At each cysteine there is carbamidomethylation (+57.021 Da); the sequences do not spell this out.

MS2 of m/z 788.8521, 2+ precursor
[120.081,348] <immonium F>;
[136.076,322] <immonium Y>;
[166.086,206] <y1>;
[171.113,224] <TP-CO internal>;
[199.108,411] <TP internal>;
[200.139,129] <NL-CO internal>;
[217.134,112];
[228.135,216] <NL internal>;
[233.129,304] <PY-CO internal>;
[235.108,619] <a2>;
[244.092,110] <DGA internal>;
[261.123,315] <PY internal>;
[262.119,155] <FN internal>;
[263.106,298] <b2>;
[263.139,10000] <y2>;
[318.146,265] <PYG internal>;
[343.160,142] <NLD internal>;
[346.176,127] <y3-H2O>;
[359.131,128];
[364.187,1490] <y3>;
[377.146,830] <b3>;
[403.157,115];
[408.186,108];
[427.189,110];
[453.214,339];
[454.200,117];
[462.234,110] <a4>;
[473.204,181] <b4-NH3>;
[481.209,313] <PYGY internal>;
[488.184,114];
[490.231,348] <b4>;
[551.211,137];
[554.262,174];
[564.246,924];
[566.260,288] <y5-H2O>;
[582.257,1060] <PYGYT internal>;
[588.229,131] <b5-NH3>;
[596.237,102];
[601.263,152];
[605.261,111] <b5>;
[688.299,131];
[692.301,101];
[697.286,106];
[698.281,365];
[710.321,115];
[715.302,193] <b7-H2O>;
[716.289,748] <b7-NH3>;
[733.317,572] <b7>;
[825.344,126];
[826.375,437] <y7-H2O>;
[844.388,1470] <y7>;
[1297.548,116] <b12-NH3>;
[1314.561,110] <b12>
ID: DFNLDGAPYGYTPF
Match probability: 99%
Elemental formula: C75H97N15O23
Theoretical neutral mass: 1575.6882 Da
Backbone bonds with an ion: 8 of 13
Source protein: UDP-glucose:glycoprotein glucosyltransferase 1 (UGGT1, Q9NYU2)
Location: 1372-1385
Taxon: Homo sapiens
Observed mass: 1575.690 Da
Residues the ladder does not order: D1-F2, G6-A7, P8-Y11

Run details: Organism of origin: Homo sapiens. Peptide fragmentation: HCD.